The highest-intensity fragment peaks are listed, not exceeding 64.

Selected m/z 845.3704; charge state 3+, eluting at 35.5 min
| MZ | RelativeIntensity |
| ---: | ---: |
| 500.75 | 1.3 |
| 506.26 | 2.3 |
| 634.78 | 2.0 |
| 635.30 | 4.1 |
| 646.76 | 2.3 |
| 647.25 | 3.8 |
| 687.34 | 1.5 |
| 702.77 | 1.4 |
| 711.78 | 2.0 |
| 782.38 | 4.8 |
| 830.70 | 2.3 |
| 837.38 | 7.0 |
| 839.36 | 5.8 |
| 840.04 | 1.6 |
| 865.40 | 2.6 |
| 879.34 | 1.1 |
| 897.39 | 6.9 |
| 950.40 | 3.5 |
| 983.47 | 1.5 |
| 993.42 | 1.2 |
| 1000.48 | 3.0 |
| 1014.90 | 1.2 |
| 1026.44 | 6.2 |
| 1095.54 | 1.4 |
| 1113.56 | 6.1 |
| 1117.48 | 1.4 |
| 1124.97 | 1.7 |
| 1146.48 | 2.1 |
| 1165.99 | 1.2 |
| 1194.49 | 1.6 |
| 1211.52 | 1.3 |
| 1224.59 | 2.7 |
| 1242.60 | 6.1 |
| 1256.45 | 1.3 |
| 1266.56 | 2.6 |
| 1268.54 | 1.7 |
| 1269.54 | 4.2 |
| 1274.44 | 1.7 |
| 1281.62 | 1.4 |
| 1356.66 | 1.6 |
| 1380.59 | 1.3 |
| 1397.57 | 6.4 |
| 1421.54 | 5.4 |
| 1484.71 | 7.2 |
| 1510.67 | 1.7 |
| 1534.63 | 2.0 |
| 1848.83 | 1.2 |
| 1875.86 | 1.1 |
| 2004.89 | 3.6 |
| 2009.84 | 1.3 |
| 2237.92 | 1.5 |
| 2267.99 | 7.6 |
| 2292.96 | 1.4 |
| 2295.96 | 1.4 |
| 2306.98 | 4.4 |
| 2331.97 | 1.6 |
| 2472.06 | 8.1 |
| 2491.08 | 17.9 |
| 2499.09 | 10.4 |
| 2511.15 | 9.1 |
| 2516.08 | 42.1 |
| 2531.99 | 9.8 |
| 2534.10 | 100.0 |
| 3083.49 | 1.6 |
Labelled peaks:
506.26 → y6
635.30 → y7
782.38 → y8
897.39 → y9
1026.44 → y10
1211.52 → y12
1268.54 → y13
634.78 → y13++
1421.54 → y14
1534.63 → y15
1146.48 → y21++
1000.48 → b8
500.75 → b8++
1113.56 → b9
1266.56 → b10
1380.59 → b12
950.40 → b16++
1165.99 → b21++
1194.49 → b22++
702.77 → y14-NH3++
1095.54 → b9-H2O
839.36 → p-H2O+++
2534.10 → p
Best hit: EIETYHNLLEGGQEDFESSGAGK + an aluminium ion in place of three protons (+23.958 Da) (site open)
Est. probability: 90%
Protein match: Keratin, type I cytoskeletal 9 (KRT9, P35527)
Residues: 450-472
Neutral mass: 2533.089 Da

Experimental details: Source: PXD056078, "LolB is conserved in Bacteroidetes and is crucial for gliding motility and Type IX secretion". Sample species: Flavobacterium johnsoniae. Digestion protease: trypsin. Tandem mass spectra were obtained on timsTOF Pro.